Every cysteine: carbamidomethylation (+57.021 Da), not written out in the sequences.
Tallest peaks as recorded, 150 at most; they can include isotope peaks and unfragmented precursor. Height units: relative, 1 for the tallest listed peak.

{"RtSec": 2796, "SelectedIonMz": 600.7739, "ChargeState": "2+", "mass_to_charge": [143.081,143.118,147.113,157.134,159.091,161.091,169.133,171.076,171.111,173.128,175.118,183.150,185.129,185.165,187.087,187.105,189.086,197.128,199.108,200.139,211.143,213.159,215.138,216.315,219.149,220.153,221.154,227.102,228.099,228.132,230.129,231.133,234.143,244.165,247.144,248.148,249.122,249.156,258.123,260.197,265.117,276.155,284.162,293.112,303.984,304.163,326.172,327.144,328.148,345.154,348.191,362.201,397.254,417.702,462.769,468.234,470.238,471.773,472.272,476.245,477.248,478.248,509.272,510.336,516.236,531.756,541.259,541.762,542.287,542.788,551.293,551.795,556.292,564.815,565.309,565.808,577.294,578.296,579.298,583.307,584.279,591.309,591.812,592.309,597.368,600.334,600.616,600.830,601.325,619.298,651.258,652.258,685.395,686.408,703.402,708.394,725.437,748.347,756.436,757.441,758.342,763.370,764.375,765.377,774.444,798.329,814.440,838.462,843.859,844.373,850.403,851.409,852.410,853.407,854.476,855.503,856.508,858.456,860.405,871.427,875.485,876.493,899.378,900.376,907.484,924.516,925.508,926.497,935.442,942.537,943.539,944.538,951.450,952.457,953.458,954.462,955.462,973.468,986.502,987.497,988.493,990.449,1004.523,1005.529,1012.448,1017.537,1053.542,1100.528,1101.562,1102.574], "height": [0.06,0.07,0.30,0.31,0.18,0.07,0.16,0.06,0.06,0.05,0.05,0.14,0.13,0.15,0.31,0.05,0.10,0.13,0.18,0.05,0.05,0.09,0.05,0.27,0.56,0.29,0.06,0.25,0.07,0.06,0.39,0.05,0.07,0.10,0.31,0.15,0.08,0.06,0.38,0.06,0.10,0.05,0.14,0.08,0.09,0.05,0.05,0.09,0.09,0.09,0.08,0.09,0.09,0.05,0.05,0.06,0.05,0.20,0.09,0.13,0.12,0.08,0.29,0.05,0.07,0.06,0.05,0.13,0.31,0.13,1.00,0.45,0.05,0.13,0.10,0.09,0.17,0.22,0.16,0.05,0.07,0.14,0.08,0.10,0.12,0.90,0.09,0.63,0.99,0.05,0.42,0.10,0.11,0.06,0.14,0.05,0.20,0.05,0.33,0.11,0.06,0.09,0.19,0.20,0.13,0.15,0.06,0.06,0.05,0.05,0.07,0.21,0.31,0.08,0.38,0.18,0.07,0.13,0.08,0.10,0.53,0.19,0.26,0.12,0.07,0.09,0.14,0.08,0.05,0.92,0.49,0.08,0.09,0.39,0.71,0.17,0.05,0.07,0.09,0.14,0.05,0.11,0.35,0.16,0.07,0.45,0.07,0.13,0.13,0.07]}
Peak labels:
- y1 +K, 147.11
- y5, 651.26
- y6 +F, 798.33
- y7 +T, 899.38
- y8 +I, 1012.45
- b2 +TS, 189.09
- b2-H2O, 171.08
- b3-H2O, 284.16
- a2, 161.09
- y5 13C, 652.26
- y7 13C, 900.38
Rank 1: TSITFPCSCK
P(correct): 90%
Elemental formula: C50H81N13O17S2 | Calculated mass: 1199.5315 Da | Explained intensity: 7% | Bonds covered: 5 of 9 | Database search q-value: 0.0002 | Precursor neutral mass: 1199.533 Da | Stretches of unproven order: T1-S2, P6-C9
Probable second peptide in the scan: VPETASLNLEK [z=2] - b2 197.13, y2 276.16, b3 326.17, y6 703.40, y8 875.49, y9 1004.52

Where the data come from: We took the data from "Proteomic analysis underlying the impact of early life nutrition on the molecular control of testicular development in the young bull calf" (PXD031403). The sample was taken from Bos taurus. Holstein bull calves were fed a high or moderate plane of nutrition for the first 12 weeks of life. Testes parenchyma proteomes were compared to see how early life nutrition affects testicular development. The sample: material: testes parenchyma. Enzyme: trypsin. Mass spectrometer: Q Exactive. Fragmentation method: HCD.